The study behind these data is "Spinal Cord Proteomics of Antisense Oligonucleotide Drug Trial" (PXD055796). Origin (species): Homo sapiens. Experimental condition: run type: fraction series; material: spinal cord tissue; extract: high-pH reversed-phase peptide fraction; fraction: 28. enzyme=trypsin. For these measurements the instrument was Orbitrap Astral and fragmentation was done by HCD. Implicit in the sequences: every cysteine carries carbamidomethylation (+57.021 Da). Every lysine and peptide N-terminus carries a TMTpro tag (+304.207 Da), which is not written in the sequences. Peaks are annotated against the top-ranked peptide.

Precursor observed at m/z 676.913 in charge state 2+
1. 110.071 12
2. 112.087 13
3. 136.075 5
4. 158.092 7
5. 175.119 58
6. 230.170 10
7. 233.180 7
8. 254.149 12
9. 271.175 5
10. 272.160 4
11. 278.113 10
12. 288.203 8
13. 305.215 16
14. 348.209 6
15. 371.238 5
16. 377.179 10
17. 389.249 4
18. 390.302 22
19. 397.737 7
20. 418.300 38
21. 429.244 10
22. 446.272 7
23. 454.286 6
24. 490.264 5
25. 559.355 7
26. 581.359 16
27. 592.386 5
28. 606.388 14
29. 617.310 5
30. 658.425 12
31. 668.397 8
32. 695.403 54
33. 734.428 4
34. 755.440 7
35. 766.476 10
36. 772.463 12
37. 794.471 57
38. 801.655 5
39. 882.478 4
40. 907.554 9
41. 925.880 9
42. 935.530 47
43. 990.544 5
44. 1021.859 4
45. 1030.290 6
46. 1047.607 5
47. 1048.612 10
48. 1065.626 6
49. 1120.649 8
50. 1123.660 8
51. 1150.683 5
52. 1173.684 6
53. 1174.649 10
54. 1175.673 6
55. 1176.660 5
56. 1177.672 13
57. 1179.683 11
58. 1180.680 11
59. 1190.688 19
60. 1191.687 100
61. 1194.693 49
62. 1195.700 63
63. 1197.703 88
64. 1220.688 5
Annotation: 175.12: y1, 288.20: y2, 389.25: y3, 446.27: y4, 559.36: y5, 658.43: y6, 772.46: y7, 935.53: y8, 418.30: b1, 581.36: b2, 695.40: b3, 794.47: b4, 907.55: b5, 1065.63: b7, 158.09: y1-NH3, 271.18: y2-NH3, 371.24: y3-H2O, 429.24: y4-NH3, 755.44: y7-NH3, 1047.61: b7-H2O, 390.30: a1, 766.48: a4, 668.40: p-NH3²⁺, 254.15: internal IGT-H2O, 272.16: internal IGT, 278.11: internal YN, 377.18: internal YNV, 490.26: internal YNVI, 112.09: Imm-R-NH3, 136.08: Imm-Y, 305.22: whole tag
Proposed peptide: IYNVIGTLR - firm, 99%
Monoisotopic mass: 1351.8148 Da | Share of listed intensity explained: 48% | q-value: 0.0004 | Order not shown by the fragments: none